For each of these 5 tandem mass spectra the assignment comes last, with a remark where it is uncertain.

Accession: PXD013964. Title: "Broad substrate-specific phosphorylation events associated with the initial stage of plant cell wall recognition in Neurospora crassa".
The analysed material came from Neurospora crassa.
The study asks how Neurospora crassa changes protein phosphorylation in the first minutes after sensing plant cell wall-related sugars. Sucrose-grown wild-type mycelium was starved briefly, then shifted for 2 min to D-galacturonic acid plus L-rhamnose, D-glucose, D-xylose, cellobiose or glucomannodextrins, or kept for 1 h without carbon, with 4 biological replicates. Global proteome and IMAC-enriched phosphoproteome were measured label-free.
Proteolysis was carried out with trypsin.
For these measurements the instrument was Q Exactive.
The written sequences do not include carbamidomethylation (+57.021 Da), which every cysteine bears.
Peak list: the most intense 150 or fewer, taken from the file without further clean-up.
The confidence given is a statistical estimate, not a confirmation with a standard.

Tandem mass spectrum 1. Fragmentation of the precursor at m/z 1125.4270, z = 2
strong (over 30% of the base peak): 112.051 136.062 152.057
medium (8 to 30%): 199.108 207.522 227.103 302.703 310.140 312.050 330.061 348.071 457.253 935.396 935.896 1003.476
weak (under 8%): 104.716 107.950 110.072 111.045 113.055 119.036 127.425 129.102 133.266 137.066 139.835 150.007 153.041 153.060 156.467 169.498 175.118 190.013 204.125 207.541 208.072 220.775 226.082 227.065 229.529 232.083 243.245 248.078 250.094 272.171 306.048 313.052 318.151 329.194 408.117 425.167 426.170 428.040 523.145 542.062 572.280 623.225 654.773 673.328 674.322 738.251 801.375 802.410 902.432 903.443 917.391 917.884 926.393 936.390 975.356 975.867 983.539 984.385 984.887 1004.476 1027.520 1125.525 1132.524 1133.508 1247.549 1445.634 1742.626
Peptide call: LAPET(ph)DS(ph)EDETTQTDQGPR, 99%
Calculated mass: 2248.8410 Da | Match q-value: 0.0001
Peak annotations: y1+ (175.118) | y2+ (272.171) | y3+ (329.194) | y4+ (457.253) | y5+ (572.280) | y6+ (673.328) | y7+ (801.375) | y8+ (902.432) | y8+ isotope (903.443) | y17-H3PO4++ (984.385) | y17-H3PO4++ isotope (984.887) | y9+ (1003.476) | y9+ isotope (1004.476) | y10+ (1132.524) | y11+ (1247.549) | y13-H3PO4+ (1445.634)

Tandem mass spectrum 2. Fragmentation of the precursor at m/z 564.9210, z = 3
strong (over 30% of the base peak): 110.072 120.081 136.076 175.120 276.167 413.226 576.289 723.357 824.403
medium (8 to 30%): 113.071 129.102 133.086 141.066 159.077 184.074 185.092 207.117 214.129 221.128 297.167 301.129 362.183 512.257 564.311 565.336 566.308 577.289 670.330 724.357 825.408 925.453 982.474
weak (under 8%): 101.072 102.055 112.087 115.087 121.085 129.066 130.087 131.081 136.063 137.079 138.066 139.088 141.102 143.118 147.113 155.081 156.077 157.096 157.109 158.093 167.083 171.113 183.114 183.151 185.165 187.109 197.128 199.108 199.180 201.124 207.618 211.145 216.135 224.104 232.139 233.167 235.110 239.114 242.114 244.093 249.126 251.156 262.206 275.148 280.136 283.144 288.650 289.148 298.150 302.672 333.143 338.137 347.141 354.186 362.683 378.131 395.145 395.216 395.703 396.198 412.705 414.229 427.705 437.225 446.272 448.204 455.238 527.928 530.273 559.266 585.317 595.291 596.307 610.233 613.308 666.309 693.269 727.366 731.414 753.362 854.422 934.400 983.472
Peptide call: RGT(ph)GTGTGTTFYHTR, 95%
Calculated mass: 1691.7417 Da | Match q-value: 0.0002
Peak annotations: immonium H (110.072) | immonium R-NH3 (112.087) | immonium F (120.081) | immonium F isotope (121.085) | internal GT-CO (131.081) | immonium Y (136.076) | immonium Y isotope (137.079) | internal GT-H2O (141.066) | y1-H2O+ (157.109) | y1-NH3+ (158.093) | internal GT (159.077) | y1+ (175.120) | y3++ (207.117) | y3++ isotope (207.618) | b2+ (214.129) | internal HT (239.114) | y2+ (276.167) | y4-NH3++ (280.136) | y4++ (288.650) | b3-H3PO4+ (297.167) | internal YH (301.129) | b7-H2O++ (347.141) | b4-H3PO4+ (354.186) | y5++ (362.183) | y5++ isotope (362.683) | b3+ (395.145) | y3-H2O+ (395.216) | y3-NH3+ (396.198) | y6++ (412.705) | y3+ (413.226) | y3+ isotope (414.229) | b5-H3PO4+ (455.238) | b6-H3PO4+ (512.257) | y4-NH3+ (559.266) | y4+ (576.289) | y4+ isotope (577.289) | b6+ (610.233) | b7-H3PO4+ (613.308) | b8-H3PO4+ (670.330) | b7-H2O+ (693.269) | y5+ (723.357) | y5+ isotope (724.357) | y6+ (824.403) | y6+ isotope (825.408) | y7+ (925.453) | y8+ (982.474) | y8+ isotope (983.472)

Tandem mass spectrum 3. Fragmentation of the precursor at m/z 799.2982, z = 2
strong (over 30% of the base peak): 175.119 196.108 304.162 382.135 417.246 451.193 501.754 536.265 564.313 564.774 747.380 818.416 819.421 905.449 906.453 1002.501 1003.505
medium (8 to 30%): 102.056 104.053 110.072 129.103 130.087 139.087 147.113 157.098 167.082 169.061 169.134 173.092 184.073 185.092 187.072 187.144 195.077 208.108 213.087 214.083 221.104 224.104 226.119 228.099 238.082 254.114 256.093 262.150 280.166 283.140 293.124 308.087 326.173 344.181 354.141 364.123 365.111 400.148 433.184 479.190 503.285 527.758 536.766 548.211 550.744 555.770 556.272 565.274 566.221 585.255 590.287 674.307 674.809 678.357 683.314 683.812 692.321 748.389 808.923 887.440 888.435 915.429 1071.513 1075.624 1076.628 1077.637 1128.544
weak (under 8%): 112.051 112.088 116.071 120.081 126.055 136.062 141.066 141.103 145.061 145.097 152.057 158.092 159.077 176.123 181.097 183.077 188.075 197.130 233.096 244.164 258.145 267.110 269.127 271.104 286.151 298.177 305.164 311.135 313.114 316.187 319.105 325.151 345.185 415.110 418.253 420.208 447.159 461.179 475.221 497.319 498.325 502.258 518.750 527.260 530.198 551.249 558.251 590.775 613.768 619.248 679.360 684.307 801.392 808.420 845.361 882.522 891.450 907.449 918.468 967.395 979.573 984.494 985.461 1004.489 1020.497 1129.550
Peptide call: EGSGS(ph)PSAS(ph)NFLER, 98%
Calculated mass: 1596.5858 Da
Peak annotations: a1+ (102.056) | immonium R-NH3 (112.088) | immonium F (120.081) | y1-NH3+ (158.092) | a2+ (159.077) | b2-H2O+ (169.061) | y1+ (175.119) | y1+ isotope (176.123) | b2+ (187.072) | b2+ isotope (188.075) | b3-H2O+ (256.093) | y2-H2O+ (286.151) | y2+ (304.162) | y2+ isotope (305.164) | b4-H2O+ (313.114) | b5-H3PO4+ (400.148) | y3+ (417.246) | y3+ isotope (418.253) | y9-H3PO4++ (501.754) | y9-H3PO4++ isotope (502.258) | y9++ (550.744) | y9++ isotope (551.249) | y4+ (564.313) | y10-H3PO4++ (585.255) | y11-H3PO4++ (613.768) | y5+ (678.357) | y5+ isotope (679.360) | y6-H3PO4+ (747.380) | y6-H3PO4+ isotope (748.389) | y7-H3PO4+ (818.416) | y7-H3PO4+ isotope (819.421) | y6+ (845.361) | y8-H3PO4+ (905.449) | y8-H3PO4+ isotope (906.453) | y8-H3PO4+ 2nd isotope (907.449) | y9-H3PO4+ (1002.501) | y9-H3PO4+ isotope (1003.505)

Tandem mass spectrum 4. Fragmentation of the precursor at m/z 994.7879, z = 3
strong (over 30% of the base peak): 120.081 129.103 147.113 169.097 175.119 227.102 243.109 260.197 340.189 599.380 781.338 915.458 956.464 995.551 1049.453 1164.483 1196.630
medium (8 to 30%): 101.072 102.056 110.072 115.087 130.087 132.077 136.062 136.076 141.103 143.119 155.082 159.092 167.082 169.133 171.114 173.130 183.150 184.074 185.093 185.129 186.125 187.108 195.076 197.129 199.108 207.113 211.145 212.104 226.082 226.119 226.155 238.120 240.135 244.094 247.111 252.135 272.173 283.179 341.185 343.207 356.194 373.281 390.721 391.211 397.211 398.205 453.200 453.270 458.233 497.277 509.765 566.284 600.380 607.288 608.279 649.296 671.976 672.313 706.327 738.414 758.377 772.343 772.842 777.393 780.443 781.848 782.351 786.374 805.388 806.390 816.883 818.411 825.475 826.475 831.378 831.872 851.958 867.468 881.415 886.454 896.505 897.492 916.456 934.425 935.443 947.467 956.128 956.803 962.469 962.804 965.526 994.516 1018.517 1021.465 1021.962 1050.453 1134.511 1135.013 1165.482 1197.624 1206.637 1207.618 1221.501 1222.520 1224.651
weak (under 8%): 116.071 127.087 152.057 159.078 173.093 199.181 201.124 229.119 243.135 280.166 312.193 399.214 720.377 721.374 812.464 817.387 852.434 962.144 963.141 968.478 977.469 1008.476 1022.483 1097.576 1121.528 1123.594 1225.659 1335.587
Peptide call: SFREEGVEDDGPKDVTGTS(ph)APEPEILK, 75% / SFREEGVEDDGPKDVT(ph)GTSAPEPEILK, 10% / SFREEGVEDDGPKDVTGT(ph)SAPEPEILK, 10%
The peaks do not settle the modification site.
Peak annotations (first sequence): immonium E (102.056) | immonium F (120.081) | y1-H2O+ (129.103) | y1-NH3+ (130.087) | y1+ (147.113) | a2+ (207.113) | y2+ (260.197) | internal GPK (283.179) | internal PEI (340.189) | internal PKD (341.185) | y6-NH3++ (356.194) | y3+ (373.281) | b3+ (391.211) | internal DGPK (398.205) | internal PEPE (453.200) | internal PEIL (453.270) | internal PEPEI (566.284) | y5+ (599.380) | y5+ isotope (600.380) | b5+ (649.296) | b6+ (706.327) | b14-H2O++ (772.343) | b14-H2O++ isotope (772.842) | a7+ (777.393) | b14++ (781.338) | b7+ (805.388) | b7+ isotope (806.390) | y7+ (825.475) | y7+ isotope (826.475) | b16++ (881.415) | y8+ (896.505) | b8+ (934.425) | parent-H3PO4+++ (962.144) | y9-H3PO4+ (965.526) | a9+ (1021.465) | b9+ (1049.453) | b9+ isotope (1050.453) | y11-H3PO4+ (1123.594) | b10+ (1164.483) | b10+ isotope (1165.482) | b11+ (1221.501) | y12-H3PO4+ (1224.651) | y12-H3PO4+ isotope (1225.659)

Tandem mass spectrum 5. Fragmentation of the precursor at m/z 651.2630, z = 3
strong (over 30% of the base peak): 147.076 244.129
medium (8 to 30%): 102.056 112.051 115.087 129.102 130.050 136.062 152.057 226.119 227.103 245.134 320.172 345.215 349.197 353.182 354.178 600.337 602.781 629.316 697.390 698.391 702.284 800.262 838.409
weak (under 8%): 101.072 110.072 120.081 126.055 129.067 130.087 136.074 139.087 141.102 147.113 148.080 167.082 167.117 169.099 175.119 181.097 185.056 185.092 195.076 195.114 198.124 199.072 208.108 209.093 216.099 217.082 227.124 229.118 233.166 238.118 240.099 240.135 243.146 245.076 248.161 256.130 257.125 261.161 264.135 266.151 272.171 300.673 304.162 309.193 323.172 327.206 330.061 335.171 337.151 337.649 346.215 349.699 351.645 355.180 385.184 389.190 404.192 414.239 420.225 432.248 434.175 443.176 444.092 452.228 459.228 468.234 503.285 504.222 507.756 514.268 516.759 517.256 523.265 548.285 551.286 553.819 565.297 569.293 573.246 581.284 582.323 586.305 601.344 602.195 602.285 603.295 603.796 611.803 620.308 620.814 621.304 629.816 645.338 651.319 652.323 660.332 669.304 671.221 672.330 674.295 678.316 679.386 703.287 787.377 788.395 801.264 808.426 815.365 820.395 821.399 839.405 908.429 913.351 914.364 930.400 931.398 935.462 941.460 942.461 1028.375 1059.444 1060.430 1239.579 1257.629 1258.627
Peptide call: RYS(ph)DS(ph)EIDEPPASPTK, 99%
Calculated mass: 1950.7649 Da | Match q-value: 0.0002
Peak annotations: immonium E (102.056) | y1-H2O+ (129.102) | y1-NH3+ (130.087) | immonium Y (136.074) | y1+ (147.113) | internal PAS-H2O (238.118) | y2+ (248.161) | internal PAS (256.130) | internal PPA (266.151) | y6++ (300.673) | b2+ (320.172) | y3-H2O+ (327.206) | y3+ (345.215) | y3+ isotope (346.215) | y7++ (349.197) | y7++ isotope (349.699) | internal PPAS (353.182) | b3-H3PO4+ (389.190) | y4-H2O+ (414.239) | y4+ (432.248) | y5+ (503.285) | b4-H3PO4+ (504.222) | internal PPASPT (551.286) | y6-H2O+ (582.323) | y6+ (600.337) | y6+ isotope (601.344) | b4+ (602.195) | b5-H3PO4+ (671.221) | y7-H2O+ (679.386) | y7+ (697.390) | y7+ isotope (698.391) | b6-H3PO4+ (800.262) | b6-H3PO4+ isotope (801.264) | y8-H2O+ (808.426) | b7-H3PO4+ (913.351) | y9+ (941.460) | y9+ isotope (942.461) | b8-H3PO4+ (1028.375)